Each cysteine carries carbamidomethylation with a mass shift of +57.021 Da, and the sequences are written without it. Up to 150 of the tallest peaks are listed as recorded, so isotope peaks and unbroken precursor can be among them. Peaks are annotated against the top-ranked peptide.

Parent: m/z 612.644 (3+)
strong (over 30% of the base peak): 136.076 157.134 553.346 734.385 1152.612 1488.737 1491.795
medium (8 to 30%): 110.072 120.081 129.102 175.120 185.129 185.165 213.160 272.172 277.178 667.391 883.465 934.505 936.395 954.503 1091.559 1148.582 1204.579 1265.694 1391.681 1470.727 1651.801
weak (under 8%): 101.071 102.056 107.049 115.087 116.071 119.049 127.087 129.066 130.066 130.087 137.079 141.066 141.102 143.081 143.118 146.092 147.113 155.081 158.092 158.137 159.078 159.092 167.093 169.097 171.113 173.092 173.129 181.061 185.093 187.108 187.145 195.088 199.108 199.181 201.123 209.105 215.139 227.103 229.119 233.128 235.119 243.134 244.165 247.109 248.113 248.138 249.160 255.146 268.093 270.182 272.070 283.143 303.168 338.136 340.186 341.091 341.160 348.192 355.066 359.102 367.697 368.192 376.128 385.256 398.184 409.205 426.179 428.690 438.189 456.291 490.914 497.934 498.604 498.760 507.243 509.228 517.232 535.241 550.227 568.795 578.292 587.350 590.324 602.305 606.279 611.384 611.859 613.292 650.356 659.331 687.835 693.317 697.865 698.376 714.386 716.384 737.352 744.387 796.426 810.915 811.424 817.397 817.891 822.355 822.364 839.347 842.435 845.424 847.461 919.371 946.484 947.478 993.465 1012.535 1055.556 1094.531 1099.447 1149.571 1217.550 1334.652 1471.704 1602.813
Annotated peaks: 175.120 [y1 +R] | 272.172 [y2 +P] | 385.256 [y3 +L] | 456.291 [y4 +A] | 553.346 [y5 +P] | 277.178 [y5++] | 667.391 [y6 +N] | 796.426 [y7 +E] | 883.465 [y8 +S] | 954.503 [y9 +A] | 1091.559 [y10 +H] | 1148.582 [y11 +G] | 1334.652 [y12 +W] | 1391.681 [y13 +G] | 1488.737 [y14 +P] | 1651.801 [y15 +Y] | 185.129 [b2 +AI] | 348.192 [b3 +Y] | 158.092 [y1-NH3] | 255.146 [y2-NH3] | 687.835 [y13-NH3++] | 1470.727 [y14-H2O] | 1471.704 [y14-NH3] | 817.397 [y15-H2O++] | 817.891 [y15-NH3++] | 157.134 [a2] | 127.087 [int PG-CO] | 141.066 [int AS-H2O] | 141.102 [int PA-CO] | 155.081 [int PG] | 159.078 [int AS] | 167.093 [int GH-CO] | 169.097 [int PA] | 195.088 [int GH] | 209.105 [int HA] | 341.160 [int PGW] | 398.184 [int PGWG] | 438.189 [int GWGH] | 535.241 [int PGWGH] | 606.279 [int PGWGHA] | 102.056 [E immonium] | 110.072 [H immonium] | 136.076 [Y immonium] | 159.092 [W immonium] | 137.079 [Y immonium isotope] | 158.137 [a2 isotope]
Best candidate: AIYPGWGHASENPALPR (0.99)
Mods: none
Elemental formula: C84H122N24O23
Calculated monoisotopic mass: 1834.9115 Da
Bond coverage: 15 of 16
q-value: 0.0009
Organism: Trypanosoma brucei
Measured neutral mass: 1834.910 Da
Peptide ends: one end was not made by the enzyme

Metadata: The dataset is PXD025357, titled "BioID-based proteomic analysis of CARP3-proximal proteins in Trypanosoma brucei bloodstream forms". The origin of the sample is Trypanosoma brucei. Recorded for this sample: material: cells; time: bloodstream form. The proteins were cleaved with trypsin. Measured on Q Exactive. Note that fragments of known charge are reported as if singly charged.